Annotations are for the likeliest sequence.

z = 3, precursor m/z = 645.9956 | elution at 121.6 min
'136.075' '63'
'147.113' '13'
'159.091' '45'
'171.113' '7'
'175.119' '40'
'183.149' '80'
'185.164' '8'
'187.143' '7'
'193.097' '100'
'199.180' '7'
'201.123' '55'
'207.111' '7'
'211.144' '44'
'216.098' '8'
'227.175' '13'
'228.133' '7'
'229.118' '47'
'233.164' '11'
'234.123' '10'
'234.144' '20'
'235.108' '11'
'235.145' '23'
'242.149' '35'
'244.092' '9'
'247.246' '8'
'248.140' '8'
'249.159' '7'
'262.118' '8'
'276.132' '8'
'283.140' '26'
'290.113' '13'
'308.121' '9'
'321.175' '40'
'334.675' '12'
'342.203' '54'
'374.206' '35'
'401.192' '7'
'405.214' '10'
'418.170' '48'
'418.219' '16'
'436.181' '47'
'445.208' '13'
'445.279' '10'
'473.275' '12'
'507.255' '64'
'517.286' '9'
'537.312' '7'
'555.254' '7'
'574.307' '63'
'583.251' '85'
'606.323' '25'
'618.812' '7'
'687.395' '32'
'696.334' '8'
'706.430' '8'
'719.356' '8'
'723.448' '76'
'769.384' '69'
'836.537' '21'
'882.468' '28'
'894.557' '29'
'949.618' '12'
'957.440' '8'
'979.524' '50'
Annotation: a1 at 193.10, b4 at 583.25, internal PI-CO at 183.15, y6 at 769.38, y4 at 507.26, immonium Y at 136.08, y8 at 979.52, b3-H2O at 418.17, b3 at 436.18, immonium W at 159.09, internal PI at 211.14, y3 at 321.18, internal PIY at 374.21, y7 at 882.47, y5 at 606.32, y2 at 234.14, y1 at 147.11, b2-H2O at 290.11, internal PIYV at 473.28, internal NF-CO at 234.12, b2 at 308.12, internal NF at 262.12, internal QF-CO at 248.14, b7 at 957.44, internal SQ at 216.10, b5 at 696.33, internal QF at 276.13, internal IN at 228.13, a4 at 555.25
Proposed peptides: {"[+57.0215]-YSQFINFPIYVWSSK": "medium"}
Neutral mass: 1934.965 Da

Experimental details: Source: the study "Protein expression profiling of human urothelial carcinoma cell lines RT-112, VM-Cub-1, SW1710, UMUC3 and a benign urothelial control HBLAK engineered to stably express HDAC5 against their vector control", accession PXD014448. The sample under study is from Homo sapiens. The peptides result from digestion with trypsin. MS instrument: Q Exactive | fragmentation: HCD.